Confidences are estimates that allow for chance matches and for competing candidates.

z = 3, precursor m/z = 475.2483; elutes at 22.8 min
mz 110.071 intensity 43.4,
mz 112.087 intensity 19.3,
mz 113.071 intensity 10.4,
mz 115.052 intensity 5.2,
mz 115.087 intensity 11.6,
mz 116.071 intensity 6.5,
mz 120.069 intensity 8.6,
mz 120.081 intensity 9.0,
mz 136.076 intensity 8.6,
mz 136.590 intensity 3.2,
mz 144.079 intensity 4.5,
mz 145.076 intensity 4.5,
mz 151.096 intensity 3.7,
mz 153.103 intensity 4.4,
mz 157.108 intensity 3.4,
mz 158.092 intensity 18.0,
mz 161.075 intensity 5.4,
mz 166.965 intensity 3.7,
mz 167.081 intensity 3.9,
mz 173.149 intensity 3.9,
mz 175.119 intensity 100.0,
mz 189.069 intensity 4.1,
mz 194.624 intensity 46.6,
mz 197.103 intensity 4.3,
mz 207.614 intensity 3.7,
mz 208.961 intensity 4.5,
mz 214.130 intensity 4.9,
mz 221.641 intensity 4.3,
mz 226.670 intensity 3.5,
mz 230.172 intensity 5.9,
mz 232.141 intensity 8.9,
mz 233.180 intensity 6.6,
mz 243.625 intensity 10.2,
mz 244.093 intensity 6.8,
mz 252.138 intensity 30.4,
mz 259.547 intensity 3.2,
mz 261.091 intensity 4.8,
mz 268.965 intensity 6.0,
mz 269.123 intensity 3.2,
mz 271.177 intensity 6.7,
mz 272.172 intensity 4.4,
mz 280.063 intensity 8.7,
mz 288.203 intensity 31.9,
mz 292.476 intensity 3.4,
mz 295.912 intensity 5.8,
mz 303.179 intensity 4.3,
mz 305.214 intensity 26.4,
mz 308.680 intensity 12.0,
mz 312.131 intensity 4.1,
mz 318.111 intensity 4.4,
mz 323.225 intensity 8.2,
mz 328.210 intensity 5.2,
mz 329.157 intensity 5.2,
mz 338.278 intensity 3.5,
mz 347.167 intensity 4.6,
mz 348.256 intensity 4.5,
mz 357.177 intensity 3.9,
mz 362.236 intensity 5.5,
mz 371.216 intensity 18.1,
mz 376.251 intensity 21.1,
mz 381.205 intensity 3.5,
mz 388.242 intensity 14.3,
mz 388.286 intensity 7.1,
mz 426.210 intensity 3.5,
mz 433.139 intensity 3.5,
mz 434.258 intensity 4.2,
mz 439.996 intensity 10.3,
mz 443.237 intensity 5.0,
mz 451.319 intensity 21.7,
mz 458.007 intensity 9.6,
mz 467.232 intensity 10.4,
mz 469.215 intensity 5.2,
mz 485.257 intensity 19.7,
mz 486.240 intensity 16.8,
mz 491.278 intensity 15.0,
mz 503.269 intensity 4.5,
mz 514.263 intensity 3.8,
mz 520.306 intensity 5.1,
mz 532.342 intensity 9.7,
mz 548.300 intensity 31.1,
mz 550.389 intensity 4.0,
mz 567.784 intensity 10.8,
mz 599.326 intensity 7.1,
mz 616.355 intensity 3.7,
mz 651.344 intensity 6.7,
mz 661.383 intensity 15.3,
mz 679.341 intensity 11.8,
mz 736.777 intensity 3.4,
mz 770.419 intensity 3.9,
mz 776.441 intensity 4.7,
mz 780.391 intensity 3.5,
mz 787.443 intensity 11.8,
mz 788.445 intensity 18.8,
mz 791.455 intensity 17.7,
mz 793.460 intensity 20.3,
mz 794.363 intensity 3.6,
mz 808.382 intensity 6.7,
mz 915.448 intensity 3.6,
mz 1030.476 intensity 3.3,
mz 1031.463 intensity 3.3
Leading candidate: (+304.21)-AN(+0.98)GMELDGRR, probability 0.99
Formula: C51[13C]7H99N17[15N]2O20S
Theoretical neutral mass: 1422.7210 Da
Error: +1.5 ppm
Bonds covered: 8 of 9
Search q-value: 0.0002
Observed mass: 1422.723 Da
Order taken from the database: G8-R9
Marked peaks: imm R-NH3 (112.087), y1-H2O (157.108), y1-NH3 (158.092), int(GM-CO) (161.075), y1 (175.119), int(GM) (189.069), y3++ (194.624), int(GR) (214.130), y4-NH3++ (243.625), y4++ (252.138), int(ME) (261.091), tag ion (305.214), y5++ (308.680), int(GME) (318.111), int(DGR) (329.157), a1 (348.256), y3-NH3 (371.216), b1 (376.251), y3 (388.242), int(N(+0.98)GME) (433.139), y8++ (467.232), y4-H2O (485.257), y4-NH3 (486.240), b2 (491.278), y4 (503.269), a3 (520.306), b3 (548.300), y5-NH3 (599.326), y5 (616.355), a4 (651.344), b4 (679.341), a5 (780.391), b5 (808.382), y8-H2O (915.448), y9-H2O (1030.476), y9-NH3 (1031.463)

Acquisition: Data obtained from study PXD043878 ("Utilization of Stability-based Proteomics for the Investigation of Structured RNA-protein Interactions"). This one is from Homo sapiens. Sample details: strain: LNCaP; material: nuclear lysate. Peptides were produced with trypsin as the protease. MS instrument: Orbitrap Exploris 480 | fragmentation: HCD.